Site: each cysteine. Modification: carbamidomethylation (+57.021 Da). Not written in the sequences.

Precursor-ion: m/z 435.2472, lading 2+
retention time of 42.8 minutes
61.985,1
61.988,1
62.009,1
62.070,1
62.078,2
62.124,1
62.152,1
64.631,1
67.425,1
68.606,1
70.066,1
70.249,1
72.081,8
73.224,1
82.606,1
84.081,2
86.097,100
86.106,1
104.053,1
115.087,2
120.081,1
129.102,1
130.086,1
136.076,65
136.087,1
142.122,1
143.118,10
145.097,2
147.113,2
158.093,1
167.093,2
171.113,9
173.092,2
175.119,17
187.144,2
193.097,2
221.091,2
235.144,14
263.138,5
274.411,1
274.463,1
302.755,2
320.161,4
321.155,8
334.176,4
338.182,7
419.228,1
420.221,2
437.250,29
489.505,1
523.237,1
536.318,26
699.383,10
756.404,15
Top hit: LGYVVYR (prob. 99%)
Modified residues: none | Formula: C42H64N10O10 | Theoretical neutral mass: 868.4807 Da | Mass error: -1.0 ppm | Explained intensity: 88% | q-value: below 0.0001 | Source protein: NADH dehydrogenase [ubiquinone] 1 alpha subcomplex subunit 3 (NdufA3, Q9W380) | Residues: 56-62 | Species: Drosophila melanogaster
Labelled peaks: imm. L/I at 86.097; imm. Y at 136.076; y3 at 437.250; y4 at 536.318; y1 at 175.119; y6 at 756.404; int YV-CO at 235.144; a2 at 143.118; y5 at 699.383; b2 at 171.113; y2-NH3 at 321.155; imm. V at 72.081; y2 at 338.182; int YV at 263.138; b3 at 334.176; int GYV at 320.161; int GY-CO at 193.097; y3-NH3 at 420.221; int GY at 221.091; int GYVV at 419.228; y1-NH3 at 158.093

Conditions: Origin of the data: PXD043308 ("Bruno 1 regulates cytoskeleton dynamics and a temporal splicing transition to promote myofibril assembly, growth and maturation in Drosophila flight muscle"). This sample is of Drosophila melanogaster origin. Sample conditions: material: flight muscle. The digestion used trypsin. Precursors were fragmented using HCD; instrument: Q Exactive HF.